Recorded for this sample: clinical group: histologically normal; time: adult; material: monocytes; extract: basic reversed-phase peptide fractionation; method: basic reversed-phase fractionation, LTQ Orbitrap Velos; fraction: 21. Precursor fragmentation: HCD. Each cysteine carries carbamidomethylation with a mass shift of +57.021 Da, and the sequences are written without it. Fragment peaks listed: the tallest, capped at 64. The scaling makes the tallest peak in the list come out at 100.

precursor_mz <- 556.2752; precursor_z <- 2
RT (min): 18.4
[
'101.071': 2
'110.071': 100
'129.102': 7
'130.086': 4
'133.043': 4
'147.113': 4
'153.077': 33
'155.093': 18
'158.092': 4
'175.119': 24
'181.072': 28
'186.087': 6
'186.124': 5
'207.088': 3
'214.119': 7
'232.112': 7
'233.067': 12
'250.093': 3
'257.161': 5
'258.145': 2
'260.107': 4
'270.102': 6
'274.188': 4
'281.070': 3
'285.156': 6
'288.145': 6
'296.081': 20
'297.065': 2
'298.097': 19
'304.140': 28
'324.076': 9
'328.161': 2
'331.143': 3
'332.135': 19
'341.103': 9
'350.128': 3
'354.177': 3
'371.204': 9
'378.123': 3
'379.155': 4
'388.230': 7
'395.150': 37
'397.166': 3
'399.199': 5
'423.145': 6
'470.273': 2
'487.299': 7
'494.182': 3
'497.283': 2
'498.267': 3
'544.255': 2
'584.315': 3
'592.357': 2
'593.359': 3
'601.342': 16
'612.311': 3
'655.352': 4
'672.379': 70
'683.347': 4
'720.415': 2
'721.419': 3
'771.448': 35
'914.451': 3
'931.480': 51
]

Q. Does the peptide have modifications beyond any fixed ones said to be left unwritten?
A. Yes, it is modified: carbamylation on the N-terminus.

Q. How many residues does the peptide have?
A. A total of 9 residues.

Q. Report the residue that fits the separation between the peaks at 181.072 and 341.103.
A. Subtraction gives 160.031, which matches the residue mass of cysteine (C) with carbamidomethylation (160.031).

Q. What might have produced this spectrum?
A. (+43.01)-HCVANVNVR
Confidence: 0.99

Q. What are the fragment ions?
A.
| m/z | ion |
|---|---|
| 110.07 | H immonium |
| 133.04 | C(cam) immonium |
| 153.08 | a1 |
| 158.09 | y1-NH3 |
| 175.12 | y1 |
| 181.07 | b1 |
| 186.09 | int(AN) |
| 186.12 | int(NV-CO) |
| 214.12 | int(NV) |
| 232.11 | int(CV-CO) |
| 257.16 | y2-NH3 |
| 260.11 | int(CV) |
| 274.19 | y2 |
| 285.16 | int(VAN) |
| 328.16 | int(NVN) |
| 331.14 | int(CVA) |
| 341.10 | b2 |
| 371.20 | y3-NH3 |
| 388.23 | y3 |
| 399.20 | int(ANVN) |
| 470.27 | y4-NH3 |
| 487.30 | y4 |
| 584.32 | y5-NH3 |
| 601.34 | y5 |
| 655.35 | y6-NH3 |
| 672.38 | y6 |
| 771.45 | y7 |
| 914.45 | y8-NH3 |
| 931.48 | y8 |

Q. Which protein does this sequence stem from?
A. Neutrophil elastase (ELANE, P08246), residues 70 to 78.

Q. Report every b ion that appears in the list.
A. b1 and b2.

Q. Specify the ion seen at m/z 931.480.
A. The identity of the m/z 931.480 peak is y8: the last 8 residues (CVANVNVR), charge 1+.